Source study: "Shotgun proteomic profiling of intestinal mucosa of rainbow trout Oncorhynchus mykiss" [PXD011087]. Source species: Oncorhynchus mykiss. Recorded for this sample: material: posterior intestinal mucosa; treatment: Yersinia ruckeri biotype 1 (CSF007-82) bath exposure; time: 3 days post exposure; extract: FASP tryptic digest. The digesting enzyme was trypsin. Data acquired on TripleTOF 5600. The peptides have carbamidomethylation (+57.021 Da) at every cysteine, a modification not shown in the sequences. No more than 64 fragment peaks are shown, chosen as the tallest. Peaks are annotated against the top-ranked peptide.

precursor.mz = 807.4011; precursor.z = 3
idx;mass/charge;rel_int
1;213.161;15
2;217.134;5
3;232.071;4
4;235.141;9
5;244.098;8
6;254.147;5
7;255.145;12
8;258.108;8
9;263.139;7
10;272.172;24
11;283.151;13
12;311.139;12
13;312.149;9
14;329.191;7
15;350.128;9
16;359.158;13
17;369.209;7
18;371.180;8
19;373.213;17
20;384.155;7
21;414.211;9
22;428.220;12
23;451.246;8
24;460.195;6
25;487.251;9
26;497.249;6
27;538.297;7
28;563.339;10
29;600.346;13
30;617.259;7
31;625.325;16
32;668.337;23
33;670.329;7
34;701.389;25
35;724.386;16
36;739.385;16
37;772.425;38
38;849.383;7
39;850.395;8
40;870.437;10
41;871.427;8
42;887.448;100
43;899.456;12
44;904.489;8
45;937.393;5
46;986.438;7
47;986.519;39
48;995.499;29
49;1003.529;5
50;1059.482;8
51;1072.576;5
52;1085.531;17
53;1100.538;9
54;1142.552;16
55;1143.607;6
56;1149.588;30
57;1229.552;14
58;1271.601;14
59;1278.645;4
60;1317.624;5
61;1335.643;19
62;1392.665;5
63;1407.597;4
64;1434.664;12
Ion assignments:
272.172 → y(2) +PR
373.213 → y(3) +T
600.346 → y(5) +NL
701.389 → y(6) +T
772.425 → y(7) +A
887.448 → y(8) +D
986.519 → y(9) +V
1149.588 → y(10) +Y
1278.645 → y(11) +E
1335.643 → y(12) +G
668.337 → y(12)^2
213.161 → b(2) +LV
899.456 → b(9)
1085.531 → b(10) +W
1142.552 → b(11) +G
1271.601 → b(12) +E
1434.664 → b(13) +Y
255.145 → y(2)-NH3
235.141 → y(4)-NH3^2
870.437 → y(8)-NH3
1317.624 → y(12)-H2O
232.071 → AC internal
258.108 → GEA internal
263.139 → YV internal
460.195 → CLW internal
ID: LVVGGEACLWGEYVDATNLTPR
ID confidence: 99%
Next best: -
Formula: C107H166N28O34S; Theoretical neutral mass: 2419.1842 Da; Error: -1.1 ppm; Bonds covered: 12 of 21; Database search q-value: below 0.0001; Observed mass: 2419.181 Da